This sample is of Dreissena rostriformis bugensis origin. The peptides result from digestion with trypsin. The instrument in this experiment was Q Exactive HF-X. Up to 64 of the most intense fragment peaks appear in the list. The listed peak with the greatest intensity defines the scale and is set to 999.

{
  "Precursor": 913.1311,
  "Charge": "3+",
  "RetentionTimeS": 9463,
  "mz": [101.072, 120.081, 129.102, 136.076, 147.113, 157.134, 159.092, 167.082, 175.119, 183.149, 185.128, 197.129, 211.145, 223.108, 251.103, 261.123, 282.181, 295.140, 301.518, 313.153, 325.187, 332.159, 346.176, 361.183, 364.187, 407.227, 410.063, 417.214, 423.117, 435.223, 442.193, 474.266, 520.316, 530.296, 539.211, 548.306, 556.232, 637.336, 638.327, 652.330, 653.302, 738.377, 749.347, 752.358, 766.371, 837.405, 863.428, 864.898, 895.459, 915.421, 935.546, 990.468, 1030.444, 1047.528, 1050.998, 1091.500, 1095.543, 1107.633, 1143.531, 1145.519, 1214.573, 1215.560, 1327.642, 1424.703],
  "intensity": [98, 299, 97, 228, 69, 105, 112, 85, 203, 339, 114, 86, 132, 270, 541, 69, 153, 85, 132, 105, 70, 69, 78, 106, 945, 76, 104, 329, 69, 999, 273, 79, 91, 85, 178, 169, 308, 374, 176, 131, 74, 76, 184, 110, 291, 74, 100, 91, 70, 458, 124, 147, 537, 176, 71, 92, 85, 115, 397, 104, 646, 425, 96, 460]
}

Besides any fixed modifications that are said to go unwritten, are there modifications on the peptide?
Negative.

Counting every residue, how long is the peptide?
A total of 24 residues.

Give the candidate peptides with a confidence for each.
1) SYIAIPLPSQENPIAIDYDYIGER	0.99

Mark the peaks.
immonium Q 101.07
immonium Y 136.08
internal IA-CO 157.13
y1 175.12
internal IP-CO 183.15
internal IA 185.13
internal IP 211.15
a2 223.11
b2 251.10
internal AIP 282.18
internal PSQ-H2O 295.14
internal PSQ 313.15
internal NPI 325.19
b3-H2O 346.18
y3 361.18
b3 364.19
a4 407.23
b4-H2O 417.21
b4 435.22
internal PSQE 442.19
y4 474.27
a5 520.32
b5-H2O 530.30
b5 548.31
internal PSQEN 556.23
y5 637.34
internal PLPSQE 652.33
y6 752.36
y7 915.42
y17^2+ 990.47
y8 1030.44
y19^2+ 1095.54
y9 1143.53
y10 1214.57
y11 1327.64
y12 1424.70

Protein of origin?
SRCR domain-containing protein (DPMN_149340, A0A9D4FFS3, Dreissena polymorpha), residues 1933 to 1956 (not unique: other genes encoding it, 1).